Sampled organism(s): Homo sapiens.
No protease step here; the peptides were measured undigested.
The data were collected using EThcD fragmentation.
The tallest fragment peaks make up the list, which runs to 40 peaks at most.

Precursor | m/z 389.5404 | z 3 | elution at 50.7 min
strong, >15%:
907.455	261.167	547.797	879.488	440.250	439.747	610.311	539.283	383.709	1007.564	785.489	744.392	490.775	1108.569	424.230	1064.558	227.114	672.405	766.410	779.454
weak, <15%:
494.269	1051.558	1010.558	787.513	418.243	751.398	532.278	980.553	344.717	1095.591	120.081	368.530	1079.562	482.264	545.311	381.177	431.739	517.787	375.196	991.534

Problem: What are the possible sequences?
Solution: SRYWRITNA - 0.99

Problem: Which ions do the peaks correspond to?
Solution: 907.455: z7, 261.167: c2, 547.797: c8^2, 879.488: c6, 440.250: c6^2, 610.311: c4, 539.283: b8^2, 383.709: c5^2, 744.392: z6, 490.775: c7^2, 424.230: c3, 1064.558: z8+H, 227.114: b2-NH3, 766.410: c5, 532.278: z8^2, 482.264: b7^2, 431.739: b6^2, 375.196: b5^2

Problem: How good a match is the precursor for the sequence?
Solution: theoretical_mz=389.5404; error=+0.1 ppm.